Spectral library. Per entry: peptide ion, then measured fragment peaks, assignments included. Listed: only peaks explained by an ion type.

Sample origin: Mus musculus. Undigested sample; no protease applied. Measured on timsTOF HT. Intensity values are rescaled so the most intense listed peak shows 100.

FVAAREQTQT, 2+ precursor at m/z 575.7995
219.149 6 a2
247.148 7 b2
273.161 6 b5++
331.161 6 y3-H2O
401.713 9 b7++
402.217 9 b7++ iso1
502.264 8 y9++
566.793 16 parent-H2O++
674.361 14 b6
762.382 13 y6
785.393 38 b7-NH3
802.407 8 b7
833.406 11 y7
875.474 9 a8
885.470 9 b8-H2O
887.424 20 y8-NH3
903.468 39 b8
904.451 100 y8
986.502 7 y9-NH3
1003.519 18 y9
Match probability: 0.99

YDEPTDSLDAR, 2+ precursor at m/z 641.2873
246.158 4 y2
279.102 16 b2
380.148 5 a3
389.192 5 y7++
408.143 17 b3
437.719 39 y8++
502.240 8 y9++
550.742 3 y10-H2O++
561.299 17 y5
629.283 7 internal-PTDSLD
632.277 5 parent-H2O++
676.331 8 y6
759.368 7 y7-H2O
777.372 13 y7
874.430 100 y8
985.458 4 y9-H2O
1003.467 9 y9
1100.484 2 y10-H2O
1118.492 6 y10
Match probability: 0.99

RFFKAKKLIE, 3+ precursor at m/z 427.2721
304.176 34 b2
370.282 28 internal-KKL
421.594 19 parent-NH3+++
423.253 83 a3
445.278 15 b7-NH3++
451.245 55 b3
453.786 26 b7++
501.327 26 b8-H2O++
501.818 42 b8-NH3++
510.330 98 b8++
510.833 100 b8++ iso1
566.872 75 b9++
579.341 56 b4
630.418 20 y5
650.377 52 b5
701.453 24 y6
778.473 21 b6
Match probability: 0.99

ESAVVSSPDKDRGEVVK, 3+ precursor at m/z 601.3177
387.186 20 b4
465.771 10 y8++
571.817 43 y10++
615.327 11 y11++
649.842 9 y12-H2O++
658.844 97 y12++
708.377 100 y13++
729.343 10 b14++
757.915 72 y14++
793.428 16 y15++
793.927 20 y15++ iso1
819.411 9 b16-H2O++
Match probability: 0.99

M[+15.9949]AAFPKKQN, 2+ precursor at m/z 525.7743
191.086 9 a2
219.084 10 b2
290.114 16 b3
389.212 19 y3
437.189 20 b4
482.308 13 internal-PKKQ
493.774 53 parent-CH4SO++
501.321 10 internal-FPKK
517.266 33 parent-NH3++
517.310 17 y4
597.329 16 y5-NH3
614.362 100 y5
744.397 19 y6-NH3
761.428 49 y6
832.468 18 y7
Match probability: 0.99